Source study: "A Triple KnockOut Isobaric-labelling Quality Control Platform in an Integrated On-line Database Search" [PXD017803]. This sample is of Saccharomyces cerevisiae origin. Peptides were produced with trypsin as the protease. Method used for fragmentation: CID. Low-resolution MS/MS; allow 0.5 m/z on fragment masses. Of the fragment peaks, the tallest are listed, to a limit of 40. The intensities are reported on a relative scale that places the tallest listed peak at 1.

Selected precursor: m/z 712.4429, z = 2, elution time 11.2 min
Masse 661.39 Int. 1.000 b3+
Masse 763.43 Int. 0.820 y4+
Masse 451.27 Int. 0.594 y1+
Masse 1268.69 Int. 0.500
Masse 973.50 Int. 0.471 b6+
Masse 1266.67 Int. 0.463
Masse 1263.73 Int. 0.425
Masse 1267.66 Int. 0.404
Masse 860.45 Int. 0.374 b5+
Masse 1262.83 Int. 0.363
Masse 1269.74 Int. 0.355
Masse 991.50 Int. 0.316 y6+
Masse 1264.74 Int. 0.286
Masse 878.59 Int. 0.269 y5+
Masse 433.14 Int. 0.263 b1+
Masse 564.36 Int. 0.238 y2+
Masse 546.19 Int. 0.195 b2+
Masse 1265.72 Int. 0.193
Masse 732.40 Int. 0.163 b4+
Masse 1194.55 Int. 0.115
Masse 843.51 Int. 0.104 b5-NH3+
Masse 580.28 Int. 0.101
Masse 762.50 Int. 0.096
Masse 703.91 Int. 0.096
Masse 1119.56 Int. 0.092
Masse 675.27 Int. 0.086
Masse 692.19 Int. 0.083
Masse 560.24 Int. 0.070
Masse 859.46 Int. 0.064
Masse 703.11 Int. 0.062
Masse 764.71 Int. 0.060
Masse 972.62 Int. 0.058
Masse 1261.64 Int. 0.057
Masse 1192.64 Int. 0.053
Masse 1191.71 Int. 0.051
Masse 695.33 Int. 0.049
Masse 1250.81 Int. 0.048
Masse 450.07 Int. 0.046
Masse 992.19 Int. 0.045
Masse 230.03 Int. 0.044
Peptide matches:
#1 (itraq8)-QLDAQIK(itraq8) - 0.99
Modifications: an iTRAQ 8-plex tag on the N-terminus and an iTRAQ 8-plex tag on K7 | Formula: C49[13C]14H110N16[15N]2O18 | Calculated mass: 1422.8656 Da | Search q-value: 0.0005 | Protein's organism: Saccharomyces cerevisiae | Neutral mass: 1422.871 Da